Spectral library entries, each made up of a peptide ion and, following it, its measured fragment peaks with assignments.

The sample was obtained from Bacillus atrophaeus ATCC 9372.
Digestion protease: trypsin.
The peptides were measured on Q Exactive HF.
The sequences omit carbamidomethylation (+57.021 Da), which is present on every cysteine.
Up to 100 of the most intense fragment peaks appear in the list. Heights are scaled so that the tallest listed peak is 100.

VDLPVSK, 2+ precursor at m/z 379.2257
m/z 55.055 intensiteit 8
m/z 56.986 intensiteit 5
m/z 60.045 intensiteit 5 [imm S]
m/z 65.297 intensiteit 4
m/z 70.066 intensiteit 9 [imm P]
m/z 72.077 intensiteit 8
m/z 72.081 intensiteit 87 [imm V]
m/z 75.810 intensiteit 5
m/z 84.044 intensiteit 8
m/z 84.081 intensiteit 32 [imm K-NH3]
m/z 86.097 intensiteit 93 [imm L/I]
m/z 102.055 intensiteit 5
m/z 110.072 intensiteit 7
m/z 119.049 intensiteit 5
m/z 120.081 intensiteit 27
m/z 121.152 intensiteit 6
m/z 129.102 intensiteit 38 [y1-H2O]
m/z 130.086 intensiteit 9 [y1-NH3]
m/z 136.075 intensiteit 100
m/z 147.113 intensiteit 27 [y1]
m/z 153.568 intensiteit 4
m/z 165.055 intensiteit 23
m/z 169.097 intensiteit 7
m/z 169.132 intensiteit 8
m/z 175.118 intensiteit 18
m/z 182.081 intensiteit 25
m/z 185.164 intensiteit 6
m/z 187.107 intensiteit 12 [a2]
m/z 201.088 intensiteit 5
m/z 215.102 intensiteit 14 [b2]
m/z 216.133 intensiteit 4 [y2-H2O]
m/z 233.163 intensiteit 5
m/z 234.143 intensiteit 22 [y2]
m/z 248.617 intensiteit 5
m/z 249.160 intensiteit 31
m/z 251.045 intensiteit 17
m/z 267.900 intensiteit 7
m/z 276.172 intensiteit 8
m/z 281.031 intensiteit 5
m/z 284.160 intensiteit 7 [internal PVS]
m/z 285.911 intensiteit 15
m/z 294.181 intensiteit 24
m/z 303.925 intensiteit 6
m/z 430.266 intensiteit 24 [y4]
m/z 480.244 intensiteit 20
m/z 543.345 intensiteit 7 [y5]
Posterior probability: 95%

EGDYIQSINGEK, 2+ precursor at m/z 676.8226
m/z 113.072 intensiteit 11
m/z 129.102 intensiteit 23 [y1-H2O]
m/z 130.086 intensiteit 9 [y1-NH3]
m/z 136.075 intensiteit 100 [imm Y]
m/z 147.112 intensiteit 18 [y1]
m/z 175.118 intensiteit 12
m/z 203.102 intensiteit 11
m/z 249.158 intensiteit 9
m/z 284.087 intensiteit 32 [b3-H2O]
m/z 302.097 intensiteit 30 [b3]
m/z 303.463 intensiteit 10
m/z 317.126 intensiteit 9
m/z 333.177 intensiteit 14 [y3]
m/z 419.154 intensiteit 48
m/z 430.191 intensiteit 26 [y4-NH3]
m/z 437.163 intensiteit 13
m/z 447.150 intensiteit 16 [b4-H2O]
m/z 447.218 intensiteit 23 [y4]
m/z 472.227 intensiteit 8
m/z 487.216 intensiteit 10
m/z 647.335 intensiteit 65 [y6]
m/z 648.328 intensiteit 13
m/z 649.323 intensiteit 9
m/z 732.389 intensiteit 11
m/z 757.368 intensiteit 19
m/z 758.369 intensiteit 46 [y7-NH3]
m/z 775.395 intensiteit 72 [y7]
m/z 865.363 intensiteit 12
m/z 888.471 intensiteit 33 [y8]
m/z 894.540 intensiteit 9
m/z 936.393 intensiteit 12
Posterior probability: 99%

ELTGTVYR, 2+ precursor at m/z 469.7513
m/z 70.066 intensiteit 100
m/z 72.081 intensiteit 29 [imm V]
m/z 74.061 intensiteit 40 [imm T]
m/z 84.045 intensiteit 23 [imm E-H2O]
m/z 84.081 intensiteit 21
m/z 86.097 intensiteit 76 [imm L/I]
m/z 102.055 intensiteit 17 [a1]
m/z 112.087 intensiteit 9 [imm R-NH3]
m/z 129.102 intensiteit 30
m/z 130.086 intensiteit 9
m/z 136.076 intensiteit 11 [imm Y]
m/z 141.113 intensiteit 17
m/z 147.113 intensiteit 15
m/z 155.116 intensiteit 9
m/z 173.127 intensiteit 17 [internal TV-CO]
m/z 175.118 intensiteit 36 [y1]
m/z 183.113 intensiteit 9 [internal TV-H2O]
m/z 183.149 intensiteit 47
m/z 187.144 intensiteit 10
m/z 197.128 intensiteit 28
m/z 201.123 intensiteit 12 [internal TV]
m/z 206.340 intensiteit 8
m/z 211.142 intensiteit 14
m/z 215.139 intensiteit 64 [a2]
m/z 225.124 intensiteit 14 [b2-H2O]
m/z 243.133 intensiteit 14 [b2]
m/z 289.160 intensiteit 10 [y5-H2O++]
m/z 303.465 intensiteit 10
m/z 338.182 intensiteit 32 [y2]
m/z 339.679 intensiteit 18 [y6-H2O++]
m/z 349.427 intensiteit 8
m/z 361.224 intensiteit 11
m/z 431.717 intensiteit 13
m/z 437.248 intensiteit 29 [y3]
m/z 442.735 intensiteit 12
m/z 448.250 intensiteit 19
m/z 451.862 intensiteit 29
m/z 538.300 intensiteit 22 [y4]
m/z 595.317 intensiteit 54 [y5]
m/z 615.352 intensiteit 10
m/z 623.300 intensiteit 14
m/z 696.368 intensiteit 56 [y6]
m/z 703.309 intensiteit 10
m/z 729.400 intensiteit 40
m/z 966.576 intensiteit 9
Posterior probability: 99%

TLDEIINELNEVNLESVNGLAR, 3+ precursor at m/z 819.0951
m/z 173.128 intensiteit 4
m/z 175.119 intensiteit 13 [y1]
m/z 183.113 intensiteit 6
m/z 187.144 intensiteit 39 [a2]
m/z 200.140 intensiteit 10 [internal IN-CO]
m/z 201.123 intensiteit 5 [internal LD-CO]
m/z 211.108 intensiteit 4
m/z 214.118 intensiteit 6 [internal VN]
m/z 215.139 intensiteit 21 [b2]
m/z 216.097 intensiteit 3 [internal NE-CO]
m/z 226.082 intensiteit 5 [internal NE-H2O]
m/z 228.134 intensiteit 15 [internal IN]
m/z 229.118 intensiteit 3 [internal LD]
m/z 243.134 intensiteit 7 [internal EI]
m/z 244.093 intensiteit 26 [internal NE]
m/z 245.075 intensiteit 13 [internal DE]
m/z 246.156 intensiteit 13 [y2]
m/z 272.172 intensiteit 6
m/z 298.139 intensiteit 3
m/z 312.155 intensiteit 7 [b3-H2O]
m/z 325.150 intensiteit 4 [internal NEV-H2O]
m/z 330.165 intensiteit 18 [b3]
m/z 339.166 intensiteit 5 [internal INE-H2O]
m/z 340.151 intensiteit 8 [internal LDE-H2O]
m/z 343.161 intensiteit 8 [internal NEV]
m/z 357.176 intensiteit 22 [internal INE]
m/z 358.159 intensiteit 18 [internal LDE]
m/z 411.224 intensiteit 4
m/z 416.260 intensiteit 17 [y4]
m/z 431.210 intensiteit 4 [a4]
m/z 441.196 intensiteit 12 [b4-H2O]
m/z 443.251 intensiteit 3
m/z 456.243 intensiteit 5 [internal LNEV]
m/z 459.207 intensiteit 27 [b4]
m/z 470.259 intensiteit 4 [internal EIIN]
m/z 471.243 intensiteit 7 [internal LDEI]
m/z 513.278 intensiteit 4 [y5-NH3]
m/z 526.277 intensiteit 3
m/z 527.277 intensiteit 5
m/z 530.303 intensiteit 42 [y5]
m/z 544.299 intensiteit 10 [a5]
m/z 554.282 intensiteit 18 [b5-H2O]
m/z 567.280 intensiteit 3
m/z 570.289 intensiteit 3
m/z 572.293 intensiteit 24 [b5]
m/z 585.290 intensiteit 3
m/z 600.260 intensiteit 12
m/z 629.371 intensiteit 24 [y6]
m/z 640.354 intensiteit 3
m/z 642.814 intensiteit 4
m/z 654.311 intensiteit 5
m/z 667.366 intensiteit 6 [b6-H2O]
m/z 681.319 intensiteit 3
m/z 682.311 intensiteit 4
m/z 685.375 intensiteit 12 [b6]
m/z 696.321 intensiteit 5
m/z 699.350 intensiteit 7 [y13-NH3++]
m/z 713.346 intensiteit 9
m/z 714.333 intensiteit 9
m/z 716.404 intensiteit 90 [y7]
m/z 767.396 intensiteit 3
m/z 779.354 intensiteit 3
m/z 782.387 intensiteit 5 [b7-NH3]
m/z 795.385 intensiteit 4
m/z 797.367 intensiteit 4
m/z 799.425 intensiteit 4 [b7]
m/z 801.404 intensiteit 3
m/z 812.413 intensiteit 4
m/z 813.388 intensiteit 4
m/z 815.382 intensiteit 4
m/z 826.437 intensiteit 3
m/z 827.431 intensiteit 12 [y8-H2O]
m/z 845.446 intensiteit 100 [y8]
m/z 910.441 intensiteit 6 [b8-H2O]
m/z 911.442 intensiteit 8 [b8-NH3]
m/z 912.412 intensiteit 7
m/z 926.455 intensiteit 5
m/z 928.462 intensiteit 17 [b8]
m/z 958.528 intensiteit 38 [y9]
m/z 1020.508 intensiteit 3
m/z 1023.525 intensiteit 4 [b9-H2O]
m/z 1024.521 intensiteit 5 [b9-NH3]
m/z 1039.535 intensiteit 6
m/z 1041.538 intensiteit 7 [b9]
m/z 1054.555 intensiteit 5 [y10-H2O]
m/z 1055.546 intensiteit 17 [y10-NH3]
m/z 1070.497 intensiteit 6
m/z 1072.573 intensiteit 88 [y10]
m/z 1083.552 intensiteit 3
m/z 1084.531 intensiteit 3
m/z 1154.595 intensiteit 5
m/z 1155.586 intensiteit 8 [b10]
m/z 1171.649 intensiteit 17 [y11]
m/z 1172.624 intensiteit 7
m/z 1267.608 intensiteit 6 [b11-NH3]
m/z 1284.631 intensiteit 16 [b11]
m/z 1300.674 intensiteit 8 [y12]
m/z 1396.719 intensiteit 3 [y13-H2O]
m/z 1397.689 intensiteit 5 [y13-NH3]
m/z 1414.714 intensiteit 10 [y13]
Posterior probability: 99%

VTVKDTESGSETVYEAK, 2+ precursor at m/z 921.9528
m/z 129.102 intensiteit 100 [y1-H2O]
m/z 130.086 intensiteit 8 [y1-NH3]
m/z 136.075 intensiteit 10 [imm Y]
m/z 147.112 intensiteit 15 [y1]
m/z 173.127 intensiteit 9 [a2]
m/z 183.112 intensiteit 24 [b2-H2O]
m/z 190.314 intensiteit 7
m/z 198.941 intensiteit 7
m/z 201.123 intensiteit 23 [b2]
m/z 218.150 intensiteit 45 [y2]
m/z 228.170 intensiteit 38 [internal VK]
m/z 237.161 intensiteit 7
m/z 282.181 intensiteit 32 [b3-H2O]
m/z 283.180 intensiteit 6
m/z 293.112 intensiteit 16 [internal YE]
m/z 329.181 intensiteit 17 [y3-H2O]
m/z 343.194 intensiteit 9 [internal VKD]
m/z 347.190 intensiteit 22 [y3]
m/z 375.843 intensiteit 7
m/z 417.970 intensiteit 7
m/z 428.288 intensiteit 8 [b4]
m/z 510.255 intensiteit 66 [y4]
m/z 525.303 intensiteit 11 [b5-H2O]
m/z 543.314 intensiteit 32 [b5]
m/z 561.249 intensiteit 8
m/z 573.285 intensiteit 8
m/z 608.784 intensiteit 15 [b12-H2O++]
m/z 609.320 intensiteit 10 [y5]
m/z 644.360 intensiteit 16 [b6]
m/z 655.768 intensiteit 8
m/z 658.316 intensiteit 7 [b13-H2O++]
m/z 674.325 intensiteit 7
m/z 710.369 intensiteit 16 [y6]
m/z 763.354 intensiteit 13 [y14-H2O++]
m/z 772.359 intensiteit 68 [y14++]
m/z 773.381 intensiteit 23
m/z 821.890 intensiteit 60 [y15++]
m/z 853.318 intensiteit 8
m/z 872.413 intensiteit 27 [y16++]
m/z 912.938 intensiteit 38 [precursor-H2O++]
m/z 926.438 intensiteit 12 [y8]
m/z 983.461 intensiteit 35 [y9]
m/z 1070.497 intensiteit 62 [y10]
m/z 1199.549 intensiteit 32 [y11]
m/z 1200.532 intensiteit 18
m/z 1216.568 intensiteit 8 [b12-H2O]
m/z 1234.571 intensiteit 12 [b12]
m/z 1300.593 intensiteit 51 [y12]
m/z 1301.567 intensiteit 22
m/z 1333.631 intensiteit 14 [b13]
m/z 1415.617 intensiteit 98 [y13]
m/z 1496.687 intensiteit 10 [b14]
m/z 1543.694 intensiteit 22 [y14]
m/z 1625.739 intensiteit 18 [b15]
Posterior probability: 99%